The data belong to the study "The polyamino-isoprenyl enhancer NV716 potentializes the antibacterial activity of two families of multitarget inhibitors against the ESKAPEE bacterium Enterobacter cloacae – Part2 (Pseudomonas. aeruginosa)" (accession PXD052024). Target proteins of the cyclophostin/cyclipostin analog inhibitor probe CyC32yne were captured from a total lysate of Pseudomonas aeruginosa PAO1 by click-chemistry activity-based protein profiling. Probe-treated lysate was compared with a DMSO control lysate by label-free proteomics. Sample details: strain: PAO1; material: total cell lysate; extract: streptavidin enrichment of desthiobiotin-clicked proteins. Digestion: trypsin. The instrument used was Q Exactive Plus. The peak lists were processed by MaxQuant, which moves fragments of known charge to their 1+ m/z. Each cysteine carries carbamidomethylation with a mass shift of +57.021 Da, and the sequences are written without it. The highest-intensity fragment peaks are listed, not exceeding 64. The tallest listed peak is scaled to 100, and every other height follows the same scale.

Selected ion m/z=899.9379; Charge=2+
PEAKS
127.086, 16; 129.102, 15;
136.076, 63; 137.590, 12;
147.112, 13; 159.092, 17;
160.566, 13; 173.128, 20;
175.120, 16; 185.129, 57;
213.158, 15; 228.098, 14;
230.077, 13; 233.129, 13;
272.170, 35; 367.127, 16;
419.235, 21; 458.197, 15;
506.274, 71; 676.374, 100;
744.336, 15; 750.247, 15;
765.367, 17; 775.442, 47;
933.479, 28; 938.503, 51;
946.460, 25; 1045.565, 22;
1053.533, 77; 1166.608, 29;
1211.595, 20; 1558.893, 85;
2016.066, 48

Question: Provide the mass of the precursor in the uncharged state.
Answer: Neutral mass = 2 × (m/z − 1.00728) = 1797.861 Da.

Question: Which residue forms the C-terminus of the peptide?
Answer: That is arginine (R).

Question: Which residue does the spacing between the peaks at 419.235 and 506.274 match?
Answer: A residue mass of 87.032, that of serine (S), matches the observed gap of 87.039.

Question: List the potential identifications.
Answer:
#1 LAADM(ox)DLDYVAVSFPR (almost certain)

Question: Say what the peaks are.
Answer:
- immonium Y, 136.076
- y1, 175.120
- b2, 185.129
- y2, 272.170
- y3, 419.235
- y4, 506.274
- y6, 676.374
- y7, 775.442
- y8, 938.503
- y9, 1053.533
- y10, 1166.608

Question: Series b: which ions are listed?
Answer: b2.

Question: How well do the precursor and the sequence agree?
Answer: The theoretical value, m/z 899.9376, yields a relative error of +0.3 ppm.